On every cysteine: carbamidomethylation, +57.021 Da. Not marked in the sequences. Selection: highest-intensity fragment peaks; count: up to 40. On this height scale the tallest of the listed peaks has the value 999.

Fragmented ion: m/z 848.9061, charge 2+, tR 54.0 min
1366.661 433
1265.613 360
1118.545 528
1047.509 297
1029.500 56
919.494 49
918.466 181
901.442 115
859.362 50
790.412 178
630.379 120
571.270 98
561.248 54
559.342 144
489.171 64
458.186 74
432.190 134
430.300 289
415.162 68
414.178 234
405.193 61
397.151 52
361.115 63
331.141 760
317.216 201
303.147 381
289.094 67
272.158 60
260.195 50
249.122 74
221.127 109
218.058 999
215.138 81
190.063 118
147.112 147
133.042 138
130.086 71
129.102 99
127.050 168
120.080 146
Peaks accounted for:
| m/z | ion |
|---|---|
| 147.112 | y1 +K |
| 260.195 | y2 +I |
| 317.216 | y3 +G |
| 430.300 | y4 +L |
| 559.342 | y5 +E |
| 630.379 | y6 +A |
| 790.412 | y7 +C |
| 918.466 | y8 +Q |
| 1047.509 | y9 +E |
| 1118.545 | y10 +A |
| 1265.613 | y11 +F |
| 1366.661 | y12 +T |
| 218.058 | b2 +CG |
| 331.141 | b3 +I |
| 432.190 | b4 +T |
| 129.102 | y1-18 |
| 130.086 | y1-17 |
| 901.442 | y8-17 |
| 1029.500 | y9-18 |
| 414.178 | b4-18 |
| 561.248 | b5-18 |
| 133.042 | a1 |
| 190.063 | a2 |
| 303.147 | a3 |
| 215.138 | int. IT |
| 221.127 | int. TF-28 |
| 249.122 | int. TF |
| 272.158 | int. GIT |
| 289.094 | int. QC |
| 361.115 | int. CAE |
| 489.171 | int. AEQC |
| 120.080 | imm F |
Proposed peptide: CGITFAEQCAELGIK
Confidence: 99%
Other possibilities: none in contention
PTMs: only the fixed ones | Precursor error: +1.0 ppm | Bond coverage: 13 of 14 | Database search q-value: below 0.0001 | Species: Phaeodactylum tricornutum | Measured neutral mass: 1695.798 Da

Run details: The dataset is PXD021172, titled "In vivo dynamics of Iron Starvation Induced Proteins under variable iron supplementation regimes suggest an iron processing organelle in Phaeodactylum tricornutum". The sample analysed here came from Phaeodactylum tricornutum. Conditions of this sample: material: cells. Digest: trypsin. Mass spectrometer used: Q Exactive Plus.